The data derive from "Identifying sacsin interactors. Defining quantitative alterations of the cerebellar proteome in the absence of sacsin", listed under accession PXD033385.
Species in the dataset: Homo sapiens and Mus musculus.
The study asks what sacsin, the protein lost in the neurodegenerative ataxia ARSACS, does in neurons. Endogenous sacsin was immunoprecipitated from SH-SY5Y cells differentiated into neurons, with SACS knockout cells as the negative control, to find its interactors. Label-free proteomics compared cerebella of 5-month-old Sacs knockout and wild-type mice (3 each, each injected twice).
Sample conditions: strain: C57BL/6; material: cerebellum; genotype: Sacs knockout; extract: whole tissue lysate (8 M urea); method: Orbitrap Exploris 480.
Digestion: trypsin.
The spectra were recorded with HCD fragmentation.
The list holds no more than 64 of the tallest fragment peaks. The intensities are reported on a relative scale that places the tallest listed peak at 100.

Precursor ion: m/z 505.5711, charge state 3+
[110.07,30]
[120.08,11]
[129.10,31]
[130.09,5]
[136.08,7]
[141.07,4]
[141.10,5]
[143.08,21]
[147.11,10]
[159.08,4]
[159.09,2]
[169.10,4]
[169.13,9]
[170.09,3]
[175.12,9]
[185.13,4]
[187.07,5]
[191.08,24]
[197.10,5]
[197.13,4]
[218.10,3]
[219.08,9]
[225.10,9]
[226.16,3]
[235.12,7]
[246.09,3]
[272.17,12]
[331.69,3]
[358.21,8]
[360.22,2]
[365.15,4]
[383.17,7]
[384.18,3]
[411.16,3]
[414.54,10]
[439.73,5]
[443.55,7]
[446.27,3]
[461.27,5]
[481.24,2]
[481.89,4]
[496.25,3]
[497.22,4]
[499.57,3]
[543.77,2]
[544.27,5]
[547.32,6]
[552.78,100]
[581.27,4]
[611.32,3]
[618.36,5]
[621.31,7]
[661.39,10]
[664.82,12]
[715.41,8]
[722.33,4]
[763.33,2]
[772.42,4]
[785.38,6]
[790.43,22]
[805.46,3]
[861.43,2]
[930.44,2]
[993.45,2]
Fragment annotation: 175.12 = y1 +R | 331.69 = y5^2 | 439.73 = y7^2 +SE | 552.78 = y9^2 +PE | 621.31 = y10^2 +H | 414.54 = y10^3 | 664.82 = y11^2 +S | 443.55 = y11^3 | 722.33 = y12^2 +D | 481.89 = y12^3 | 187.07 = b2 +AD | 411.16 = b4 +SH | 861.43 = y7-17 | 543.77 = y9-18^2 | 544.27 = y9-17^2 | 159.08 = a2 | 383.17 = a4 | 499.57 = precursor-18^3 | 110.07 = immonium H
Leading candidate: ADSHPESERISMR (prob. 0.99)
Elemental formula: C60H99N21O23S
Precursor mass error: -1.9 ppm
Intensity explained: 42%
Bond coverage: 7 of 12
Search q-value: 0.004
Measured neutral mass: 1513.691 Da
Order taken from the database: P5-E6, S7-E8, R9-M12